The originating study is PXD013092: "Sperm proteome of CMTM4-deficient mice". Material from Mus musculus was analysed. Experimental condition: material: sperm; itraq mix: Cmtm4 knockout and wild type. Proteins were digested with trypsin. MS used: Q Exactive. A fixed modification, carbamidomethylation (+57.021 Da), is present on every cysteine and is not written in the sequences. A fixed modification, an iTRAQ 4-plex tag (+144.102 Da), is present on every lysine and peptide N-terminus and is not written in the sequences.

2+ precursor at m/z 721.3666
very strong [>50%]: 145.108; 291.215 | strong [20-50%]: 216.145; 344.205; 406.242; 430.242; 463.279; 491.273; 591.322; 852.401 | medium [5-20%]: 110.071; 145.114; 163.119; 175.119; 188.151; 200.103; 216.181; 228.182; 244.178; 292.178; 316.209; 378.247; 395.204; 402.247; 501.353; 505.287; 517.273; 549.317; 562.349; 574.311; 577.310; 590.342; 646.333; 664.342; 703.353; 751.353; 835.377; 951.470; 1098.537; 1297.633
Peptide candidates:
* AQFVTCGQDK	99%
PTMs: only the fixed ones | Calculated mass: 1440.7275 Da | Precursor error: -6.1 ppm | Matched intensity: 63% | Bond coverage: 8 of 9 | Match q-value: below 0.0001 | Protein: Echinoderm microtubule-associated protein-like 2 (Eml2, Q7TNG5) | Position in protein: 390-399 | Order not fixed by the main ion series: G7-Q8
Explained peaks:
  291.215 y1
  406.242 y2
  591.322 y4
  751.353 y5
  852.401 y6
  951.470 y7
  1098.537 y8
  216.145 b1
  344.205 b2
  491.273 b3
  590.342 b4
  517.273 y3-NH3
  835.377 y6-NH3
  188.151 a1
  316.209 a2
  463.279 a3
  562.349 a4
  145.108 whole tag